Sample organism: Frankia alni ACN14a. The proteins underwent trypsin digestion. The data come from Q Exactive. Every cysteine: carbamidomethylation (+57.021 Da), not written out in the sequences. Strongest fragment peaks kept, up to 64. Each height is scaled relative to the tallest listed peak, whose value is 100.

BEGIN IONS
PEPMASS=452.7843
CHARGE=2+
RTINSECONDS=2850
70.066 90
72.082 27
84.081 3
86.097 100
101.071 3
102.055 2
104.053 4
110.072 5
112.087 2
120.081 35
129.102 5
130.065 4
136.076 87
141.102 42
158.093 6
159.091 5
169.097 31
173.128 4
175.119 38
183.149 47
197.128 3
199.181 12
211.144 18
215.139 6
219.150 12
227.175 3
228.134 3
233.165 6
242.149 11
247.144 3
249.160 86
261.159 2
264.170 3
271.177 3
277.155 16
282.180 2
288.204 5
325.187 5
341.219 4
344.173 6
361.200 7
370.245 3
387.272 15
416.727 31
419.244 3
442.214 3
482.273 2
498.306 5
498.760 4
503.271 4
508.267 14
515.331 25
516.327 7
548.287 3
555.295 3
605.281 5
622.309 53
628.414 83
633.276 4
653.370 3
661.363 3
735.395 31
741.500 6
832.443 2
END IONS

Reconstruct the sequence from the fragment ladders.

The precursor sits at m/z 452.7843 with charge 2+, so the neutral mass is 903.554 Da.

y ladder, read from the C-terminal end, beginning with water plus a proton (19.018):
y1 175.119: +156.101 = R
y2 288.204: +113.085 = L/I
y3 387.272: +99.068 = V
y4 515.331: +128.059 = Q
y5 628.414: +113.083 = L/I
y6 741.500: +113.086 = L/I
Whole peptide (MH+) minus the last y ion: 163.06 = Y

The matching sequence is YILQVLR, which has a calculated mass of 903.554 Da. The mass differences alone cannot distinguish L from I.

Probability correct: 99%
Marked peaks:
| m/z | ion |
|---|---|
| 86.097 | imm(L/I) |
| 136.076 | imm(Y) |
| 249.160 | a2 |
| 628.414 | y5 |
| 175.119 | y1 |
| 72.082 | imm(V) |
| 515.331 | y4 |
| 277.155 | b2 |
| 387.272 | y3 |
| 199.181 | internal-IL-CO |
| 242.149 | internal-LQ |
| 158.093 | y1-NH3 |
| 741.500 | y6 |
| 498.306 | y4-NH3 |
| 288.204 | y2 |
| 341.219 | internal-LQV |
| 228.134 | internal-QV |
| 101.071 | imm(Q) |
| 271.177 | y2-NH3 |
| 227.175 | internal-IL |
| 370.245 | y3-NH3 |
| 112.087 | imm(R-NH3) |